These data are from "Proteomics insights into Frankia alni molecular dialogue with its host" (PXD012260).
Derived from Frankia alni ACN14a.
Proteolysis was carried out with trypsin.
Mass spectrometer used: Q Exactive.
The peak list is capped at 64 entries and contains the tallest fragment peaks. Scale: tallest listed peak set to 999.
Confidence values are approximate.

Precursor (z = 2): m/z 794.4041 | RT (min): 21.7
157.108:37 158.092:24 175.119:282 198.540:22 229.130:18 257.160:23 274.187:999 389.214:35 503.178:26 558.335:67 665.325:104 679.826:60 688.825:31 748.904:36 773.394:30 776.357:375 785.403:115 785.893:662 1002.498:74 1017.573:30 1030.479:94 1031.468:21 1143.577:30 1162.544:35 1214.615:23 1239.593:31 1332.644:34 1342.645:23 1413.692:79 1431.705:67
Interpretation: RVAVC[+57.0215]GGSGGELAGAAR - near certain
Precursor error: -0.7 ppm
Intensity explained: 48%
Protein match: GTP cyclohydrolase 1 type 2 homolog (FRAAL2219, Q0RNL8)
Protein's organism: Frankia alni
Residues the ladder does not order: A3-V4, G6-E11, G14-A15
Marked peaks:
157.108:37 [y1-H2O] 158.092:24 [y1-NH3] 175.119:282 [y1] 198.540:22 [?] 229.130:18 [y2-NH3] 257.160:23 [?] 274.187:999 [?] 389.214:35 [?] 503.178:26 [?] 558.335:67 [y6] 665.325:104 [?] 679.826:60 [?] 688.825:31 [?] 748.904:36 [?] 773.394:30 [?] 776.357:375 [?] 785.403:115 [parent-H2O^2+] 785.893:662 [parent-NH3^2+] 1002.498:74 [y12] 1017.573:30 [?] 1030.479:94 [b11] 1031.468:21 [?] 1143.577:30 [b12] 1162.544:35 [y13] 1214.615:23 [b13] 1239.593:31 [?] 1332.644:34 [y15] 1342.645:23 [b15] 1413.692:79 [b16] 1431.705:67 [y16]